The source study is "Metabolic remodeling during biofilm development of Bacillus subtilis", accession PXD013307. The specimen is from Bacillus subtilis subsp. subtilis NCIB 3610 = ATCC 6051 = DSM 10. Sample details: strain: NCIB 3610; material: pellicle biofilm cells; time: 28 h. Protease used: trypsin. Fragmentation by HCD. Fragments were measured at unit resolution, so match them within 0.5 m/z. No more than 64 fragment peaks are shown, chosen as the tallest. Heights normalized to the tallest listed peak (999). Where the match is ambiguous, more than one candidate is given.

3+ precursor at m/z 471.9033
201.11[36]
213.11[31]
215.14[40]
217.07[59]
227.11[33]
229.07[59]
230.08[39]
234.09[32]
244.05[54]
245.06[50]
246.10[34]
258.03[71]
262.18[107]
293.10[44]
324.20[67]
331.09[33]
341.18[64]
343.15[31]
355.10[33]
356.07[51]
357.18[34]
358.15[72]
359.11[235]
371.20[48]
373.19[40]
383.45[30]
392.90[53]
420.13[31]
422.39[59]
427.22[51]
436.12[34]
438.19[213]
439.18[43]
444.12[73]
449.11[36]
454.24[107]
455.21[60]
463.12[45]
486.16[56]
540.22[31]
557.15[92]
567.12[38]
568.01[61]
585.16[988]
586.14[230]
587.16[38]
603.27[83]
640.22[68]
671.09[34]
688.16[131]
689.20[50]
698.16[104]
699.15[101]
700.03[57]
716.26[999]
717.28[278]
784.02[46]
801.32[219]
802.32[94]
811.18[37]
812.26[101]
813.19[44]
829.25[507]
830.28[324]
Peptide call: PSVSDVLLHMC(cam)R (prob. 0.95)
Molecular formula: C59H100N18O18S2
Calculated mass: 1412.6904 Da
Error: -1.7 ppm
Matched intensity: 50%
Bond coverage: 5 of 11
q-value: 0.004
Source protein: Uncharacterized protein YisT (yisT, O07939)
Location: 39-50
Organism: Bacillus subtilis
Precursor neutral mass: 1412.688 Da
Termini: one end was not made by the enzyme
Order not fixed by the main ion series: P1-S4, H9-R12
Assignments: 371.20 b4; 486.16 b5; 585.16 b6 or y4-H2O; 603.27 y4; 698.16 b7 or y5-H2O; 716.26 y5; 717.28 y5 13C; 812.26 y6-NH3; 813.19 y6-NH3 13C; 829.25 y6; 830.28 y6 13C